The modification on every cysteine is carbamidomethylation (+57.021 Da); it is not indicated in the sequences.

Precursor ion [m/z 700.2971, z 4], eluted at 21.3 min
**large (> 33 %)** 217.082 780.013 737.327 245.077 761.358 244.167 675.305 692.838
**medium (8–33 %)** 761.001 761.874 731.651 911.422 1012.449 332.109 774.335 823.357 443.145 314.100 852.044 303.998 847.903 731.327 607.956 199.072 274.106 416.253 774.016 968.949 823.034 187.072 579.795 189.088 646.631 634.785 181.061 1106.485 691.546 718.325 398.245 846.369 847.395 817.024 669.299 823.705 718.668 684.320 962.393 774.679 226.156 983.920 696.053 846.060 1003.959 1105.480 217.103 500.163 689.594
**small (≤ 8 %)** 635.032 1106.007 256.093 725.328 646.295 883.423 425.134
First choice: DESEGAGESDGAGDHPEPSRETGDATPK
Probability: 0.99
Molecular formula: C110H168N34O52
Intensity explained: 70%
Bonds covered: 15 of 27
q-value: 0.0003
Protein match: A-kinase anchoring protein 12 (AKAP12, A0A3Q1MSB2)
Position in protein: 190-217
Measured neutral mass: 2797.159 Da
Labelled peaks: 187.07 internal EG | 217.08 a2 | 226.16 y2-H2O | 244.17 y2 | 245.08 b2 | 256.09 internal SEG-H2O | 274.11 internal SEG | 314.10 b3-H2O | 332.11 b3 | 398.25 y4-H2O | 416.25 y4 | 443.15 b4-H2O | 500.16 b5-H2O | 579.80 y11^2 | 607.96 y18^3 | 646.30 y19^3 | 646.63 y19^3 M+1 | 675.31 y20^3 | 684.32 y13-NH3^2 | 692.84 y13^2 | 696.05 p-NH3^4 | 718.33 y21^3 | 737.33 y22^3 | 761.00 y23^3 | 761.36 y14^2 | 780.01 y24^3 | 823.03 y25^3 | 847.40 y16^2 | 847.90 y16^2 M+1 | 852.04 y26^3 | 911.42 y18^2 | 968.95 y19^2 | 1012.45 y20^2 | 1105.48 y22^2

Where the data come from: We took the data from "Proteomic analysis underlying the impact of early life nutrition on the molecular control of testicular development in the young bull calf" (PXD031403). organism=Bos taurus. Sample details: material: testes parenchyma. Proteins were digested with trypsin. Peptides were fragmented with HCD and the spectra were recorded on Q Exactive.